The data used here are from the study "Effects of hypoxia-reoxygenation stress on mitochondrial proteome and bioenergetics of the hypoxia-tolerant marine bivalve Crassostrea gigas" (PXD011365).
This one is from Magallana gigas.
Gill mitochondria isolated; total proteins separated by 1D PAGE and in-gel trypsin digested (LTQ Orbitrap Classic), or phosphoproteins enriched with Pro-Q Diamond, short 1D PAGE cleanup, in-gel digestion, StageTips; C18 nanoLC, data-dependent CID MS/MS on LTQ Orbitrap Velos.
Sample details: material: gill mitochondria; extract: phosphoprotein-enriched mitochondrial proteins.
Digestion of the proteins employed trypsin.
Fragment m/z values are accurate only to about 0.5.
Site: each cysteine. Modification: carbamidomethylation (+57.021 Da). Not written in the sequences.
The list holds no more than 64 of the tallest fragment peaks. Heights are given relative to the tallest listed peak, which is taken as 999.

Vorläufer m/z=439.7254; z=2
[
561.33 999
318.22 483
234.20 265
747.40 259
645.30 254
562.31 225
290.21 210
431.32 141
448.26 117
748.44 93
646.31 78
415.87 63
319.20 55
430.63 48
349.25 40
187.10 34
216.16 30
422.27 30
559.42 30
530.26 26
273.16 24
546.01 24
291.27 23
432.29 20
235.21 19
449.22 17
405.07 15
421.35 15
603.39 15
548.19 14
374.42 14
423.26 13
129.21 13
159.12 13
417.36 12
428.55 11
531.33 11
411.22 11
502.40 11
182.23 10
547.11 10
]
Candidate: MWLVDSK
Estimated confidence: 0.99
Modified residues: none
Molecular formula: C40H63N9O11S
Theoretical neutral mass: 877.4368 Da
Bonds covered: 5 of 6
Neutral mass: 877.436 Da
Identified fragments: [(216.16, "y2-H2O"), (234.20, "y2"), (290.21, "a2"), (318.22, "b2"), (349.25, "y3"), (448.26, "y4"), (449.22, "y4 isotope"), (530.26, "b4"), (531.33, "b4 isotope"), (561.33, "y5"), (562.31, "y5 isotope"), (645.30, "b5"), (646.31, "b5 isotope"), (747.40, "y6"), (748.44, "y6 isotope")]